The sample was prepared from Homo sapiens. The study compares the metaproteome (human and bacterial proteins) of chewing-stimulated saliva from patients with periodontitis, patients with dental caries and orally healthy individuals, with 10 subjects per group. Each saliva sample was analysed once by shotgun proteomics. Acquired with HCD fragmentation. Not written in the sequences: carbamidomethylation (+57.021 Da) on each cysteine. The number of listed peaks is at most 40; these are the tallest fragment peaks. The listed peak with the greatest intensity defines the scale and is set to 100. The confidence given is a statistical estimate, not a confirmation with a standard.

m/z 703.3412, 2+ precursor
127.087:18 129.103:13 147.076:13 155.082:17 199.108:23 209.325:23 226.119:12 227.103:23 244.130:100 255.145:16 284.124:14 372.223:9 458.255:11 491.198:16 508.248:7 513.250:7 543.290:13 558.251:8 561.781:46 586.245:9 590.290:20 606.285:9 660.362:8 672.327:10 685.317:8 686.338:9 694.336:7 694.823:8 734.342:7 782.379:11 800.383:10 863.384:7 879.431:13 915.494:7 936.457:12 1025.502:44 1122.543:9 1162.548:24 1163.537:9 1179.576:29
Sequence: PQ(+0.98)GPPQQEGNKPQ
Conf.: firm
Alternative assignments: -
Elemental formula: C59H92N18O22 | Precursor error: +3.2 ppm | Bond coverage: 9 of 12 | Protein match: Basic salivary proline-rich protein 4 (PRB4, P10163) | Location: 246-258 | Neutral mass: 1404.668 Da | Order not fixed by the main ion series: P1-Q2, P5-Q6, G9-N10
Interpreted peaks: 147.076 is y1, 244.130 is y2, 372.223 is y3, 543.290 is y5, 672.327 is y6, 800.383 is y7, 1025.502 is y9, 513.250 is y9(2+), 1122.543 is y10, 561.781 is y10(2+), 1179.576 is y11, 590.290 is y11(2+), 227.103 is b2, 284.124 is b3, 606.285 is b6, 734.342 is b7, 863.384 is b8, 1162.548 is b11, 226.119 is y2-H2O, 782.379 is y7-H2O, 199.108 is a2, 694.336 is precursor-H2O(2+), 694.823 is precursor-NH3(2+), 127.087 is internal GP-CO, 155.082 is internal GP